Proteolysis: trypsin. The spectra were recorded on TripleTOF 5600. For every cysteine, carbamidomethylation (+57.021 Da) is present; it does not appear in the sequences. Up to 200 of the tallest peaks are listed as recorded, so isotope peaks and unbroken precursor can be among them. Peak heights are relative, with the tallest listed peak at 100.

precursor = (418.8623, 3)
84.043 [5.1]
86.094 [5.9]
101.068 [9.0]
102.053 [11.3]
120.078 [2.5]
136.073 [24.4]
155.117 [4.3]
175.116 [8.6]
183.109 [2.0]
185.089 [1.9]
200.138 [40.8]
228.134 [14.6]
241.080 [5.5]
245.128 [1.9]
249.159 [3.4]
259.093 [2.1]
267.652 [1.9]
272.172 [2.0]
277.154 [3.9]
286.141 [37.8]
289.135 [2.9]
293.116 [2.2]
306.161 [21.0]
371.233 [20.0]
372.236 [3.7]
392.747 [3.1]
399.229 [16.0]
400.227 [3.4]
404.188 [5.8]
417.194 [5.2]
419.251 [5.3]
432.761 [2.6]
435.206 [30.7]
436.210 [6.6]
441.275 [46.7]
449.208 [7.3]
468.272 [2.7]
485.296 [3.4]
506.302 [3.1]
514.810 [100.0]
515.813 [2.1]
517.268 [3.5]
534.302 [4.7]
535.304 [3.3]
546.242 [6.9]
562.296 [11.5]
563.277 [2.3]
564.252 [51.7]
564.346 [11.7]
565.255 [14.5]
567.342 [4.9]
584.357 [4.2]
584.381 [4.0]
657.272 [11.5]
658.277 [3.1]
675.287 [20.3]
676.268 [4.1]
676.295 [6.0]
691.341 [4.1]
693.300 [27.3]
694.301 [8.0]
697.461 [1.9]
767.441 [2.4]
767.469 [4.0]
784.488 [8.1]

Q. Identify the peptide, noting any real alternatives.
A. LGDLYEEEMR
Certainty: almost certain, 99%

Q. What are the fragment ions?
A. 564.252 y4 | 286.141 b3 | 435.206 y3 | 693.300 y5 | 136.073 imm Y | 306.161 y2 | 675.287 y5-18 | 371.233 a4 | 399.229 b4 | 565.255 y4 13C | 562.296 b5 | 175.116 y1 | 694.301 y5 13C | 449.208 int(GDLY) | 546.242 y4-18 | 436.210 y3 13C | 676.295 y5-18 13C | 417.194 y3-18 | 534.302 a5 | 691.341 b6 | 676.268 y5-17 | 372.236 a4 13C | 535.304 a5 13C | 289.135 y2-17 | 293.116 int(YE) | 259.093 int(EE)

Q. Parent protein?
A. Vimentin (VIM, P08670), residues 146 to 155.

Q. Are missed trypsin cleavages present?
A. Count: 0.

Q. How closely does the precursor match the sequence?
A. A theoretical m/z of 418.8605 puts the error at +4.2 ppm.